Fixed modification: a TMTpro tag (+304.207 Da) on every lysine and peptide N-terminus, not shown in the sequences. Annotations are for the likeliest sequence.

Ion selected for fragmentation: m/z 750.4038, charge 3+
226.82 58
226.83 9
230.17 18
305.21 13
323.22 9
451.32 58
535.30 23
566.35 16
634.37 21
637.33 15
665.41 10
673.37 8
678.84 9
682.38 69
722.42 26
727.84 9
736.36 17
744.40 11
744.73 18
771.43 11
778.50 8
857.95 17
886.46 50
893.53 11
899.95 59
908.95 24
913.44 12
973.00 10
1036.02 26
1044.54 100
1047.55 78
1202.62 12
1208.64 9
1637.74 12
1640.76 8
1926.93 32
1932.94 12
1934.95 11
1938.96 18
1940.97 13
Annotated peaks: 451.32: y1 +K, 566.35: y2 +D, 665.41: y3 +V, 778.50: y4 +L, 893.53: y5 +D, 682.38: y9++, 857.95: y12++ +VHD, 535.30: b2 +TE, 634.37: b3 +V, 771.43: b4 +H, 886.46: b5 +D, 678.84: b9++, 736.36: b10++ +D, 899.95: b13++ +LVD, 673.37: y9-H2O++, 727.84: b10-NH3++, 744.40: prec-H2O+++, 744.73: prec-NH3+++, 305.21: cleaved tag
Plausible peptides:
#1 TEVHDQGERDLVDK (prob. 0.99)
PTMs: only the fixed ones | Chemical formula: C83[13C]14H159N23[15N]4O33 | Precursor mass error: -2.2 ppm | Matched intensity: 46% | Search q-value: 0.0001

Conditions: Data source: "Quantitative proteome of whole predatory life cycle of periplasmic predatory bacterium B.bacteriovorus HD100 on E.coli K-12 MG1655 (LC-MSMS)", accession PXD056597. The sample material stems from Bdellovibrio bacteriovorus HD100. Experimental condition: strain: HD100 and K-12 MG1655; material: cell pellet; genotype: wild type; medium: Ca/HEPES buffer. The digestion used trypsin. Recorded on Orbitrap Fusion Lumos.